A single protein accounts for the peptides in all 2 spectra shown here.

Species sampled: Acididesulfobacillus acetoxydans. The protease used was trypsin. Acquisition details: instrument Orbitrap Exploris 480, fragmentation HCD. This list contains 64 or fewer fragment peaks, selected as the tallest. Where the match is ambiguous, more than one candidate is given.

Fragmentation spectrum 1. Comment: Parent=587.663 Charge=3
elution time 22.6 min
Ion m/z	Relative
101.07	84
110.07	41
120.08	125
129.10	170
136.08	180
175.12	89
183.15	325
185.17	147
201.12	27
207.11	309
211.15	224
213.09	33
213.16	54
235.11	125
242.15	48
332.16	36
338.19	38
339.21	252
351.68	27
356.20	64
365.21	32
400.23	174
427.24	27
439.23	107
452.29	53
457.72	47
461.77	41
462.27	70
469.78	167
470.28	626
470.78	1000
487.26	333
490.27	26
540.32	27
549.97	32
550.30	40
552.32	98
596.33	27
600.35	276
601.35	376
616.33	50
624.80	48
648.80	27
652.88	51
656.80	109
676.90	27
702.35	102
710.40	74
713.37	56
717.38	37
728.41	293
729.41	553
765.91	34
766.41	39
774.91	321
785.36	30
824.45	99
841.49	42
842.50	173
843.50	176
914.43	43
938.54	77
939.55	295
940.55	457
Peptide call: LVEDLQKLRQEAYR - 0.99
Identified fragments:
ion	m/z
b(8)++	470.28
y(12)++	774.91
b(8)	939.55
Y immonium	136.08
a(2)	185.17
y(13)++	824.45
y(1)	175.12
Q immonium	101.07
y(11)++	710.40
b(2)	213.16
y(10)++	652.88
b(8)-NH3++	461.77
y(13)+++ isotope	550.30
y(12)-NH3++	766.41
y(2)	338.19
y(12)-H2O++	765.91
y(13)+++	549.97
y(9)++	596.33
Likely also present: AYPLQLSPAGR, charge 2, m/z 586.83; its peaks: b(2) 235.11, b(3) 332.16, y(4) 400.23, y(5) 487.26, y(6) 600.35, y(7) 728.41, y(8) 841.49, y(9) 938.54

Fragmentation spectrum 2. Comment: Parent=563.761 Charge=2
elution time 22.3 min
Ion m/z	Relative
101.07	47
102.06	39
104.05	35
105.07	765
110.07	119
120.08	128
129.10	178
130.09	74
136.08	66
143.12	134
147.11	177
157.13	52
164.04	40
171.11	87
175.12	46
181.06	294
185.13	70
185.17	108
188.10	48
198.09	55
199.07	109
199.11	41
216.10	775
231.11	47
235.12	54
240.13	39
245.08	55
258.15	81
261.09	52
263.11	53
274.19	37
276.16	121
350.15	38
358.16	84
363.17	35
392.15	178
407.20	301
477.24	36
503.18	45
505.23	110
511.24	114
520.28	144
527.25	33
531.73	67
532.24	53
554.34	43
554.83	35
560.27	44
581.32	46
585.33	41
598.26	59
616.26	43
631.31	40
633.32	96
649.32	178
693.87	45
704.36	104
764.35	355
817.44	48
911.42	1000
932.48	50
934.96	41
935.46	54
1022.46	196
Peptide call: SQFDEIMEK - 0.99
Identified fragments:
ion	m/z
y(7)	911.42
b(2)	216.10
y(6)	764.35
y(3)	407.20
y(8)-NH3	1022.46
y(1)-H2O	129.10
y(5)	649.32
int(FDE)	392.15
y(1)	147.11
y(4)	520.28
F immonium	120.08
y(2)	276.16
y(8)-H2O++	511.24
int(FDEI)	505.23
b(2)-NH3	199.07
int(DEI)	358.16
y(2)-H2O	258.15
y(1)-NH3	130.09
b(2)-H2O	198.09
int(DE)	245.08
int(FD)	263.11
int(ME)	261.09
a(2)	188.10
Q immonium	101.07
y(5)-H2O	631.31
E immonium	102.06
b(3)	363.17
M immonium	104.05
Likely also present: VALVPDHFTPNKDIASAEQAK, charge 4, m/z 563.55; its peaks: b(2) 171.11, y(6) 633.32, y(7) 704.36, y(8) 817.44, y(9) 932.48

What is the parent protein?
Control of competence regulator ComK, YlbF/YmcA (DEACI_0469, A0A8S0X373).

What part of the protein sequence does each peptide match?
SQFDEIMEK (2-10), LVEDLQKLRQEAYR (43-56).

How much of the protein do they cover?
20%, that is 23 of 116 residues.